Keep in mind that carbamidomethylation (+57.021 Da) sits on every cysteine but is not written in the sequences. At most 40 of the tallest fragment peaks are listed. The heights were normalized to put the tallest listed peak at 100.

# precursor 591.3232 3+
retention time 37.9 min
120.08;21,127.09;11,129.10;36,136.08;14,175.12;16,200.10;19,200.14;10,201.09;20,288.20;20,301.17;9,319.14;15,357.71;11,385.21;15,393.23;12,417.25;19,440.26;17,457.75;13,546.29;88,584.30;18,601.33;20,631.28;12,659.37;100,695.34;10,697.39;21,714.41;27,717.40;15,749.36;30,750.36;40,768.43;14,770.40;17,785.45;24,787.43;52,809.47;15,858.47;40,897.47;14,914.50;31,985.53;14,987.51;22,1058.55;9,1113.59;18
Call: KAETK(carb)LAEAQIEELR
Confidence: fair
Other possibilities: (carb)-KAETKLAEAQIEELR (speculative)
The fragments leave the site open.
Source protein: Diablo IAP-binding mitochondrial protein (DIABLO, Q9NR28)
Protein's organism: Homo sapiens
Neutral mass: 1770.948 Da
Labelled peaks (first sequence): 175.12 y1; 200.10 int(AQ); 200.14 b2; 201.09 int(AE); 288.20 y2; 301.17 b5 2+; 357.71 b6 2+; 385.21 y6-H2O 2+; 393.23 b7 2+; 417.25 y3; 457.75 b8 2+; 546.29 y4; 584.30 b5-NH3; 601.33 b5; 659.37 y5; 697.39 b6-NH3; 714.41 b6; 768.43 b7-NH3; 770.40 y6-NH3; 785.45 b7; 787.43 y6; 858.47 y7; 897.47 b8-NH3; 914.50 b8; 985.53 b9; 987.51 y8; 1058.55 y9; 1113.59 b10

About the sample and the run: The sample comes from Homo sapiens. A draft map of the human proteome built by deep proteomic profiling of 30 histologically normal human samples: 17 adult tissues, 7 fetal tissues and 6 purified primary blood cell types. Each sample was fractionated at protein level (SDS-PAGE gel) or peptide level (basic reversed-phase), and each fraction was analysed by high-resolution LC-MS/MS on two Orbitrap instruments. The sample: clinical group: histologically normal; time: adult; material: adrenal gland; extract: SDS-PAGE gel protein fractionation; method: gel fractionation, LTQ Orbitrap Velos; fraction: 23. Proteins were digested with trypsin. Fragmented by HCD.